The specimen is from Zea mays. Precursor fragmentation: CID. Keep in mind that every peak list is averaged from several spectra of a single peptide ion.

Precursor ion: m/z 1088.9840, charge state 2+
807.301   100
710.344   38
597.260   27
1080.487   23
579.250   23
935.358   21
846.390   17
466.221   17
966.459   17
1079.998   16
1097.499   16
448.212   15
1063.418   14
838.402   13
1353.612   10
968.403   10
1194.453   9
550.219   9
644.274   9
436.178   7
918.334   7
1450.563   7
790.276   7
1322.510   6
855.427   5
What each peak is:
mz,ion
436.178,y3
466.221,b5-NH3
550.219,y4
597.260,b6-NH3
710.344,b7-NH3
790.276,y6-NH3
807.301,y6
838.402,b8-NH3
855.427,b8
918.334,y7-NH3
935.358,y7
966.459,b9-NH3
968.403,y16 2+
1063.418,y8
1097.499,b10-NH3
1194.453,y9
1322.510,y10
1353.612,b12-NH3
1450.563,y11
Suggested sequence: QLGPSMIQQMQQPC[+57.0215]NEC[+57.0215]K, probability 99%
Calculated mass: 2175.9534 Da | Intensity explained: 77% | Bonds covered: 9 of 17